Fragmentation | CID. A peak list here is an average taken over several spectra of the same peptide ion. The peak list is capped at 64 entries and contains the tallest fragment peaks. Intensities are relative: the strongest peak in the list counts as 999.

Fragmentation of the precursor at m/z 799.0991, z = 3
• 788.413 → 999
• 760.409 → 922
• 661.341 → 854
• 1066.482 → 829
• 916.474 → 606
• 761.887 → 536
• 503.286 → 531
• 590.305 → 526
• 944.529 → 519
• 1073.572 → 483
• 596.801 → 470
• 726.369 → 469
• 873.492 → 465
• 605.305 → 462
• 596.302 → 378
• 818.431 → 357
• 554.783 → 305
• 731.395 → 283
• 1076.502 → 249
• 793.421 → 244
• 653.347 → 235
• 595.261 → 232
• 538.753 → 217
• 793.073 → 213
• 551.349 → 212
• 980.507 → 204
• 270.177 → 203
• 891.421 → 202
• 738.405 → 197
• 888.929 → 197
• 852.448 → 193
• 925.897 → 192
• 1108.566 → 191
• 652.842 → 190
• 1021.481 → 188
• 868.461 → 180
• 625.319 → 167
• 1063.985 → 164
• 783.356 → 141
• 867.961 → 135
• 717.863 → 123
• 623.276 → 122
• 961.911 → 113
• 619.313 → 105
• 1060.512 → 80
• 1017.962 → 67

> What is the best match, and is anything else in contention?
LRPEELNQQTIEALVAESNLK (99%)

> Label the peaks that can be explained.
554.783 is b9++, 590.305 is y5, 596.302 is b10-H2O++, 596.801 is b10-NH3++, 605.305 is b10++, 625.319 is b5, 652.842 is b11-H2O++, 653.347 is b11-H2O++ 13C, 661.341 is y6, 717.863 is b12-NH3++, 726.369 is b12++, 738.405 is b6, 760.409 is y7, 761.887 is b13++, 793.421 is parent-NH3+++, 818.431 is b14++, 852.448 is b7, 867.961 is b15++, 868.461 is b15++ 13C, 873.492 is y8, 944.529 is y9, 980.507 is b8, 1073.572 is y10, 1108.566 is b9

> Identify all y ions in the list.
y5, y6, y7, y8, y9 and y10.

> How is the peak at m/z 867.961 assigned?
The peak at m/z 867.961 comes from b15++, that is, the first 15 residues (LRPEELNQQTIEALV), charge 2+.

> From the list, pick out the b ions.
b5, b6, b7, b8, b9, b10, b12, b13, b14 and b15.